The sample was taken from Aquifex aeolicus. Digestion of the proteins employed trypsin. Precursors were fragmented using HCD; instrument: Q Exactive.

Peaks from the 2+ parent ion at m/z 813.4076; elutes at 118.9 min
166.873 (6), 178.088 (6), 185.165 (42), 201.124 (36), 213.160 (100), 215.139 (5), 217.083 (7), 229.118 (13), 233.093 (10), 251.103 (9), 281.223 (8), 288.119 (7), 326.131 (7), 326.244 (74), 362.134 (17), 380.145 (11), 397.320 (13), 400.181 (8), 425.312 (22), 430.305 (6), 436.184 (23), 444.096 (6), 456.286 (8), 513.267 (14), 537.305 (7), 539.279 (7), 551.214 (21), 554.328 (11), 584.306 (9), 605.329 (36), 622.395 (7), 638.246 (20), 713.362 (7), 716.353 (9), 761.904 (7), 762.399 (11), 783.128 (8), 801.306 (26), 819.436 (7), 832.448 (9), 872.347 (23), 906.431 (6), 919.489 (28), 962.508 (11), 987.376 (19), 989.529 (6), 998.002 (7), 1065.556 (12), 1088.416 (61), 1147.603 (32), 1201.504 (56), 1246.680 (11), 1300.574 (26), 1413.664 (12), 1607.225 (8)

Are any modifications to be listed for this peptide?
Yes, report carbamidomethylation on C12.

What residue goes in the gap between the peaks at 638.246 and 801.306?
The match is tyrosine (Y): gap 163.060, residue mass 163.063.

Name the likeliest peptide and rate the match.
VLLVLTDAYSDC(+57.02)EK
Probability correct: 0.99

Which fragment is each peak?
185.165 a_2; 213.160 b_2; 215.139 int LT; 217.083 int TD; 288.119 int TDA; 326.244 b_3; 397.320 a_4; 425.312 b_4; 436.184 y_3; 551.214 y_4; 638.246 y_5; 801.306 y_6; 872.347 y_7; 987.376 y_8; 1088.416 y_9; 1201.504 y_10; 1300.574 y_11; 1413.664 y_12
Further peaks fit a co-eluting peptide: YSEVDLSVQPDFVK, charge 2, m/z 813.41; its peaks: 251.103 b_2; 380.145 b_3; 605.329 y_5; 919.489 y_8; 1147.603 y_10